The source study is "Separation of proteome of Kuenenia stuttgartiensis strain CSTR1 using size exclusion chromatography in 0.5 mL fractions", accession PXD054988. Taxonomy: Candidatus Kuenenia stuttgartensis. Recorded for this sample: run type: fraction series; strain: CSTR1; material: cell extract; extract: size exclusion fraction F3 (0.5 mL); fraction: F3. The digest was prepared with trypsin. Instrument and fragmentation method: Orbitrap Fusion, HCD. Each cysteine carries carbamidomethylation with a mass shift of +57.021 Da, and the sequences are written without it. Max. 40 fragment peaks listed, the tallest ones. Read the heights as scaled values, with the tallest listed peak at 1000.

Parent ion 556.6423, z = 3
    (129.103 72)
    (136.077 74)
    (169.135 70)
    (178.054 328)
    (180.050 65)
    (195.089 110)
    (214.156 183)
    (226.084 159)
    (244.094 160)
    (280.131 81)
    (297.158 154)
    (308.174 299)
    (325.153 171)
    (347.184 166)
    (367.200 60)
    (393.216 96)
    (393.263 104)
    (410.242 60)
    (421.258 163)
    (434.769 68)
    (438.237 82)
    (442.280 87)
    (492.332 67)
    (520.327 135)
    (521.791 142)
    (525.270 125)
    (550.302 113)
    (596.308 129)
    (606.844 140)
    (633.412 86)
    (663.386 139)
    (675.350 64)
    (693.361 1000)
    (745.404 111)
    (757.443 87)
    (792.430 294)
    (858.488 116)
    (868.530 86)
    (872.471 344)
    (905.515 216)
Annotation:
- 693.361: y7
- 308.174: int(LGH)
- 792.430: y8
- 905.515: y9
- 325.153: b3-18
- 347.184: y7^2
- 421.258: int(ILGH)
- 244.094: b2
- 226.084: b2-18
- 521.791: y10^2
- 606.844: y12^2
- 663.386: y13^2
- 596.308: y6
- 525.270: y5
- 858.488: b8-18
- 550.302: y11^2
- 745.404: b7-18
- 195.089: int(GH)
- 438.237: b4-18
- 136.077: imm(Y)
- 129.103: y1-18
- 675.350: y7-18
- 367.200: y3
ID: ENVILGHLVPAGTGYK, probability 99%
Modifications: none | Elemental formula: C76H122N20O22 | Theoretical neutral mass: 1666.9043 Da | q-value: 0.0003 | From protein: DNA-directed RNA polymerase subunit beta' (rpoC, Q1Q127) | Residues: 1324-1339 | Species: Kuenenia stuttgartiensis | Measured neutral mass: 1666.905 Da